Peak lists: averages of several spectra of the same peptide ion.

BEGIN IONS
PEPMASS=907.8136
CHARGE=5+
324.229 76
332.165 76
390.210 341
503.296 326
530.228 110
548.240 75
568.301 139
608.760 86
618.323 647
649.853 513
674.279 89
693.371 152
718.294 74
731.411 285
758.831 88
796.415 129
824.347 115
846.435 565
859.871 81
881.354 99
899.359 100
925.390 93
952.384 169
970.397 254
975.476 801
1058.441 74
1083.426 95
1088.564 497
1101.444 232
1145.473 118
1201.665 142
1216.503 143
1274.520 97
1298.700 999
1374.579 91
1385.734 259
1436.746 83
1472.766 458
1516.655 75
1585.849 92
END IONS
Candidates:
1. TVMSEMGYAMMGSGVASGEDRAEEAAEMAISSPLLEDIDLSGAR - 90%
Mods: none; Calculated monoisotopic mass: 4534.0318 Da; Share of listed intensity explained: 83%; Bond coverage: 18 of 43; Protein: Cell division protein FtsZ (ftsZ, P0A9A6); Protein positions: 215-258; Species: Escherichia coli
Labelled peaks: 1298.70: y12, 975.48: y9, 618.32: y6, 846.44: y8, 649.85: y12 2+, 1088.56: y10, 1472.77: y14, 390.21: y4, 503.30: y5, 731.41: y7, 1385.73: y13, 970.40: b9, 1101.44: b10, 693.37: y13 2+, 568.30: internal PLLED, 530.23: b5-H2O, 899.36: b8, 881.35: b8-H2O, 1274.52: b25 2+, 1083.43: b10-H2O, 1585.85: y15, 1374.58: b27 2+, 324.23: internal PLL, 332.17: b3, 548.24: b5, 718.29: b7-H2O

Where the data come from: Sample organism: Escherichia coli. The peptide ions were fragmented by HCD.